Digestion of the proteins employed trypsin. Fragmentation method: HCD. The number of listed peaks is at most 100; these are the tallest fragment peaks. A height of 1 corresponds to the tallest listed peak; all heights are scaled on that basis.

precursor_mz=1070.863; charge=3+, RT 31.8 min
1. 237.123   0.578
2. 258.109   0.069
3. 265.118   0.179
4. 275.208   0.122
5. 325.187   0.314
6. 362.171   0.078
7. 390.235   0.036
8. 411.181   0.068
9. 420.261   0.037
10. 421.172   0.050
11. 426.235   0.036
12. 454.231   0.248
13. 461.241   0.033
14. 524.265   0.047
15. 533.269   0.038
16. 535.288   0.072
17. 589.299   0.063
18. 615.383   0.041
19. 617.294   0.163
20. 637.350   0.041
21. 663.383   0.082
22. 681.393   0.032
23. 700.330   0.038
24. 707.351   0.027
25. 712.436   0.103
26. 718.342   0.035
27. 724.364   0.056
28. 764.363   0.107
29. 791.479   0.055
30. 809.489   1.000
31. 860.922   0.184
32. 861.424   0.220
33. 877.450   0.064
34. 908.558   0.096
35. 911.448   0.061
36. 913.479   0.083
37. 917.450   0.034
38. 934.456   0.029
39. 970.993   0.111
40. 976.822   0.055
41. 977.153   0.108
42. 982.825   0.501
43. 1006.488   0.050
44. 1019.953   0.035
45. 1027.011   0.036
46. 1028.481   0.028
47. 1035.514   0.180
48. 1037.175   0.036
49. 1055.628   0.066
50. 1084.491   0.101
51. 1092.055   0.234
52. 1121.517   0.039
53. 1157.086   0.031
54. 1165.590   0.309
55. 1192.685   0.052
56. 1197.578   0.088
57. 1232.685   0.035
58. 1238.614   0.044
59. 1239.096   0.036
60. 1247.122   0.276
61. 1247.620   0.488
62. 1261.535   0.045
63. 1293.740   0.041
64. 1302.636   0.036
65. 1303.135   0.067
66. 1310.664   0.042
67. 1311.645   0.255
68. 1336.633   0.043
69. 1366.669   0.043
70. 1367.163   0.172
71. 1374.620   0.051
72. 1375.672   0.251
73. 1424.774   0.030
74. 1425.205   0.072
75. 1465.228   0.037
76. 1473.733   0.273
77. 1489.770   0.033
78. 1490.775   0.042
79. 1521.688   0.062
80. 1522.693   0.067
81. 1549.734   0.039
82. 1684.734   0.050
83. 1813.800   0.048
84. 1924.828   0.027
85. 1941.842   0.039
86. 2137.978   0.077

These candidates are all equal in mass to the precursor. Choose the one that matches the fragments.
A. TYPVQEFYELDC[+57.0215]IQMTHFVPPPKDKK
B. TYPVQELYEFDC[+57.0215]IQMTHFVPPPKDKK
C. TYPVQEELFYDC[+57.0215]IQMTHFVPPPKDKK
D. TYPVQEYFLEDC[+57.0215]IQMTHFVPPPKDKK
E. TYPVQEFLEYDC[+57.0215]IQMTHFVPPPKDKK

D = TYPVQEYFLEDC[+57.0215]IQMTHFVPPPKDKK.

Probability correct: 0.99
Explained peaks: 237.123 -> a2 | 258.109 -> int QE | 265.118 -> b2 | 275.208 -> y2 | 325.187 -> int PVQ | 362.171 -> b3 | 390.235 -> y3 | 420.261 -> int PPPK | 421.172 -> int QEY | 454.231 -> int PVQE | 461.241 -> b4 | 535.288 -> int PPPKD | 589.299 -> b5 | 615.383 -> y5 | 617.294 -> int PVQEY | 663.383 -> int PPPKDK | 700.330 -> b6-H2O | 712.436 -> y6 | 718.342 -> b6 | 764.363 -> int PVQEYF | 791.479 -> y7-H2O | 809.489 -> y7 | 908.558 -> y8 | 913.479 -> y15++ | 970.993 -> y16++ | 982.825 -> y24+++ | 1028.481 -> b8 | 1035.514 -> y17++ | 1037.175 -> y25+++ | 1055.628 -> y9 | 1092.055 -> y18++ | 1157.086 -> y19-NH3++ | 1165.590 -> y19++ | 1192.685 -> y10 | 1238.614 -> y20-NH3++ | 1247.122 -> y20++ | 1247.620 -> y20++ isotope | 1293.740 -> y11 | 1302.636 -> y21-H2O++ | 1303.135 -> y21-NH3++ | 1311.645 -> y21++ | 1366.669 -> y22-H2O++ | 1367.163 -> y22-NH3++ | 1375.672 -> y22++ | 1424.774 -> y12 | 1425.205 -> y23++ | 1465.228 -> y24-NH3++ | 1473.733 -> y24++